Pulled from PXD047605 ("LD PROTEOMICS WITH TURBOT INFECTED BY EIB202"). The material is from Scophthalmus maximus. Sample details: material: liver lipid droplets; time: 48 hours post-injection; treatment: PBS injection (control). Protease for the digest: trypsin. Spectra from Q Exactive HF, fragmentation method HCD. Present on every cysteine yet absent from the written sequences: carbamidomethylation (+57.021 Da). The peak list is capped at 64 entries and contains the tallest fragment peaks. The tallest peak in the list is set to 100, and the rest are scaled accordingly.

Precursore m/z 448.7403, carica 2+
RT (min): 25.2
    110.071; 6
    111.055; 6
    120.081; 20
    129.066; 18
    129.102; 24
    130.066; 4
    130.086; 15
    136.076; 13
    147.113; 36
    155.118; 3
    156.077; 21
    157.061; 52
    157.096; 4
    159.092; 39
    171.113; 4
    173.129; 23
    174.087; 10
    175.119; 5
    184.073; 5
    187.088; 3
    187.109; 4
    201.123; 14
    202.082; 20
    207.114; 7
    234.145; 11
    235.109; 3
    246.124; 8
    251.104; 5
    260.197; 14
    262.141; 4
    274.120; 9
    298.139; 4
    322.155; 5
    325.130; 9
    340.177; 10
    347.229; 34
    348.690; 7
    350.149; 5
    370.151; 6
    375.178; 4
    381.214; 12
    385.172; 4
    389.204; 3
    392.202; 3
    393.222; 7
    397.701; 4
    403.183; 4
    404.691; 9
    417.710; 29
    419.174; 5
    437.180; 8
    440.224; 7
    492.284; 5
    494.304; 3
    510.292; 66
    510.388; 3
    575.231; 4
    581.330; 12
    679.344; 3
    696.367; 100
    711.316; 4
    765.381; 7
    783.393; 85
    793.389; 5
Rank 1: LSDSLFSK
Probability correct: 99%
Calculated monoisotopic mass: 895.4651 Da; Mass error: +1.1 ppm; Bonds covered: 7 of 7; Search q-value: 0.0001; Neutral mass: 895.466 Da; Order not shown by the fragments: none
Labelled peaks: 696.367 is y6; 783.393 is y7; 147.113 is y1; 129.102 is y1-H2O; 173.129 is a2; 120.081 is imm(F); 130.086 is y1-NH3; 201.123 is b2; 381.214 is y3; 581.330 is y5; 234.145 is y2; 440.224 is precursor-NH3++; 765.381 is y7-H2O; 207.114 is int. FS-CO; 403.183 is b4; 385.172 is b4-H2O; 298.139 is b3-H2O; 392.202 is y7++; 235.109 is int. FS; 494.304 is y4